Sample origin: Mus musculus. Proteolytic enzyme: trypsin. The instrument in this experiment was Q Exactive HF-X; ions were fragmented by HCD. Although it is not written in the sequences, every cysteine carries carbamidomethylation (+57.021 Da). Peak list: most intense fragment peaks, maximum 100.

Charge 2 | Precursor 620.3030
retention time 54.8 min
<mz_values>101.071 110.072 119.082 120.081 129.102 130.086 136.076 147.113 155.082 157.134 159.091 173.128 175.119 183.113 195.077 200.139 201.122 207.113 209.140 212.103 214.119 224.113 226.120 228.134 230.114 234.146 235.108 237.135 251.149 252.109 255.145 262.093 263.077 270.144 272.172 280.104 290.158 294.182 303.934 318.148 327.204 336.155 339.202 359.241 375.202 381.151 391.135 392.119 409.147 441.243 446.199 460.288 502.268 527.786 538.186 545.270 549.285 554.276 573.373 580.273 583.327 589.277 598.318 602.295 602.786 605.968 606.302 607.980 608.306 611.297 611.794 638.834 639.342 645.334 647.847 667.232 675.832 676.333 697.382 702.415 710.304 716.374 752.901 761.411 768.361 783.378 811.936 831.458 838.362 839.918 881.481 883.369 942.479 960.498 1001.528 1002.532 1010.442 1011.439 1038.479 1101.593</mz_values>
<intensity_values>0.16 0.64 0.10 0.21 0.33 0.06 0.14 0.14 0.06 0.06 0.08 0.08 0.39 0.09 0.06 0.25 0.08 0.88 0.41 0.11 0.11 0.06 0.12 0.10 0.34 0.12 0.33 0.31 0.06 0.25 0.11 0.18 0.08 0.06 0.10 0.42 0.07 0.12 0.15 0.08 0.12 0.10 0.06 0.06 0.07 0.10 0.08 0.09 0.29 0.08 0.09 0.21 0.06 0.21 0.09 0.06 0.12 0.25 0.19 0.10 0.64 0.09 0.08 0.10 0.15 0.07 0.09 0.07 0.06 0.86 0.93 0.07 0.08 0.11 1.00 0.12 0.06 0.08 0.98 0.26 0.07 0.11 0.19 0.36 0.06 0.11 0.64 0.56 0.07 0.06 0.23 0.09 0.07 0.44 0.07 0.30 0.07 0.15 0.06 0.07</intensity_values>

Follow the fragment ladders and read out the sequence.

With m/z 620.3030 and charge 2+, the precursor has a neutral mass of 1238.591 Da.

y fragments, read from the C-terminus, starting with one water and one proton (19.018):
y1 175.119: +156.101 = R
y3 359.241: +184.122 = a gap, perhaps A + L/I
y4 460.288: +101.047 = T
y5 573.373: +113.085 = L/I
y6 702.415: +129.042 = E
y7 831.458: +129.043 = E
y8 960.498: +129.040 = E
The whole peptide (MH+) lies 279.10 above the last y ion, matching a gap, left open

b ions in order from the N-terminus, measured from a proton (1.007):
b(n) 280.104: +279.097 = a gap, left open
b(n) 409.147: +129.043 = E
b(n) 538.186: +129.039 = E
b(n) 667.232: +129.046 = E

From these steps alone: (279.097 Da)EEELT(184.122 Da)R. I and L are not distinguished.

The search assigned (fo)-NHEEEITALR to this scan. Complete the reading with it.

279.097 Da is (fo)-NH, whose residues add up to 279.097.
184.122 Da is AL, whose residues add up to 184.121.
Its calculated mass is 1238.589 Da, and the precursor gives 1238.591.

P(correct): 0.85
Interpreted peaks: 611.79 -> parent-NH3(2+), 611.30 -> parent-H2O(2+), 110.07 -> H immonium, 831.46 -> y7, 960.50 -> y8, 280.10 -> b2, 175.12 -> y1, 409.15 -> b3, 702.42 -> y6, 252.11 -> a2, 460.29 -> y4, 573.37 -> y5, 262.09 -> b2-H2O, 549.29 -> y9(2+), 667.23 -> b5, 381.15 -> a3, 538.19 -> b4, 392.12 -> b3-NH3, 263.08 -> b2-NH3, 391.14 -> b3-H2O, 359.24 -> y3